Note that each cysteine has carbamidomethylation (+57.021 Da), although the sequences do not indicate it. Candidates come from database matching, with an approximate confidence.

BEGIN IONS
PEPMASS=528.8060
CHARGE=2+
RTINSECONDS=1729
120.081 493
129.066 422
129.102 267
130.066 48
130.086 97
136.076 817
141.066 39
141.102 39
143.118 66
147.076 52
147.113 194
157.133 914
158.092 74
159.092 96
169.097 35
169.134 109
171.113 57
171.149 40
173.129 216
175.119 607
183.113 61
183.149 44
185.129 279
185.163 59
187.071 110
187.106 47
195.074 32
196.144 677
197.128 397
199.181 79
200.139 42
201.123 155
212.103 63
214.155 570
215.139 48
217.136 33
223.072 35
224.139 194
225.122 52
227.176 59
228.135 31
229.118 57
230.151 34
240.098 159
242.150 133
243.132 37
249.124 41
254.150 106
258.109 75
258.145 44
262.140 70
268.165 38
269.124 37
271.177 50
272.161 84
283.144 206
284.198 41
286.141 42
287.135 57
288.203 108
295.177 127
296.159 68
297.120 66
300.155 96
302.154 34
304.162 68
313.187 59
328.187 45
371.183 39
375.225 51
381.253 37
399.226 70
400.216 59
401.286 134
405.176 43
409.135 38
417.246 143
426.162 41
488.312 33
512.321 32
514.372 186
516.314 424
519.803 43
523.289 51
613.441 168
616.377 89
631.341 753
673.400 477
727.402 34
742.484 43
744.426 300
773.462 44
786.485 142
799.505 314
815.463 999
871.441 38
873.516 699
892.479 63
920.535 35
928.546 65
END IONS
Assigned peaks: 175.119 -> y1 +R | 304.162 -> y2 +E | 417.246 -> y3 +I | 516.314 -> y4 +V | 631.341 -> y5 +D | 744.426 -> y6 +I | 815.463 -> y7 +A | 928.546 -> y8 +I | 242.150 -> b2 +QI | 313.187 -> b3 +A | 158.092 -> y1-NH3 | 287.135 -> y2-NH3 | 400.216 -> y3-NH3 | 727.402 -> y6-NH3 | 399.226 -> y7-H2O++ | 224.139 -> b2-H2O | 225.122 -> b2-NH3 | 295.177 -> b3-H2O | 296.159 -> b3-NH3 | 523.289 -> b5-H2O | 214.155 -> a2 | 519.803 -> precursor-H2O++ | 300.155 -> int(AID) | 328.187 -> int(IDV)
Sequence: QIAIDVIER [65%]; QIALDVIER [30%]

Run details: The proteins were cleaved with trypsin. Instrument = Q Exactive HF; fragmentation = HCD.